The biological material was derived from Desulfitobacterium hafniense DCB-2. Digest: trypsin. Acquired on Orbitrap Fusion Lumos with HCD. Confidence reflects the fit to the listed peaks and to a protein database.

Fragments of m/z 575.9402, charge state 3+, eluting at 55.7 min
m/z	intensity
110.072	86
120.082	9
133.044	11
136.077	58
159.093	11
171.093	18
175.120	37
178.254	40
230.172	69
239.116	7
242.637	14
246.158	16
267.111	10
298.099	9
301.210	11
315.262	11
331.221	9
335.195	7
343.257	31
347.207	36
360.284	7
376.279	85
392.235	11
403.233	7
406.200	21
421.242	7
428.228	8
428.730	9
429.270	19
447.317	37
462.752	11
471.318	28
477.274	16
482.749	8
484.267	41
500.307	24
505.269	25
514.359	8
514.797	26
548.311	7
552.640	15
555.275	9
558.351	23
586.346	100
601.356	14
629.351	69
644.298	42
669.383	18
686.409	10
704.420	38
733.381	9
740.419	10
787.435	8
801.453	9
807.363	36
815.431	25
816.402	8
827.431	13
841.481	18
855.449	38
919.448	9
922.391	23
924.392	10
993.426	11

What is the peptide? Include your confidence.
[+229.1629]-LQDM[+15.9949]ADYC[+57.0215]HTAR - very strong

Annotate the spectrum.
110.072: imm H, 133.044: imm C(cam), 136.077: imm Y, 175.120: y1, 230.172: intact tag, 239.116: HT internal, 242.637: y4^2, 246.158: y2, 298.099: C[+57.0215]H internal, 315.262: a1, 343.257: b1, 347.207: y3, 471.318: b2, 484.267: y4, 558.351: a3, 586.346: b3, 644.298: y5, 669.383: b4-64, 733.381: b4, 740.419: b5-64, 807.363: y6, 855.449: b6-64, 919.448: b6, 922.391: y7, 993.426: y8

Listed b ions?
b1, b2, b3, b4 and b6.

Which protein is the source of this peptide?
DNA helicase RecQ (Dhaf_2928, B8FYM8), residues 362 to 373.

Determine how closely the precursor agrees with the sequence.
By calculation the m/z is 575.9344, which means an error of +10.1 ppm.